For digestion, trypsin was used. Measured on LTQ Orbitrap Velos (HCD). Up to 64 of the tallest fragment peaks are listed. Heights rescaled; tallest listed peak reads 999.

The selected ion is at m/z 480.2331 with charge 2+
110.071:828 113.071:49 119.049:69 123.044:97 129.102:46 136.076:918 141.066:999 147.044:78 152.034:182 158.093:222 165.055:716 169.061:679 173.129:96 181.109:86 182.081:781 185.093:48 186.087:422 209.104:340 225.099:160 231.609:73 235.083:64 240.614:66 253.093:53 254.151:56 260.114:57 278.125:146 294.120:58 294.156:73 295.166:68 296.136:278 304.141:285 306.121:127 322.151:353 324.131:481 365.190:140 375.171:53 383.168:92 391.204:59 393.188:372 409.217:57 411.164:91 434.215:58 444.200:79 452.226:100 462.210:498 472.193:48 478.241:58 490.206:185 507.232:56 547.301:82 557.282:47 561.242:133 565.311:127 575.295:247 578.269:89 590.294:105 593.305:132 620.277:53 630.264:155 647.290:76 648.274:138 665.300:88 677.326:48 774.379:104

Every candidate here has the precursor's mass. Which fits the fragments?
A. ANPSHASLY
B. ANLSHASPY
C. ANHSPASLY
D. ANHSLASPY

Option A.

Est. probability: 99%
Fragment assignments:
136.08,immonium Y
110.07,immonium H
182.08,y1+
169.06,b2-NH3+
186.09,b2+
393.19,PSHA internal
322.15,PSH internal
304.14,PSH-H2O internal
296.14,SHA internal
158.09,a2+
490.21,b5-NH3+
278.13,SHA-H2O internal
648.27,b7-NH3+
561.24,b6-NH3+
593.31,PSHASL internal
590.29,y5+
774.38,y7+
383.17,SHAS internal
578.27,b6+
665.30,b7+
647.29,b7-H2O+
295.17,y2+
409.22,HASL internal
507.23,b5+
677.33,y6+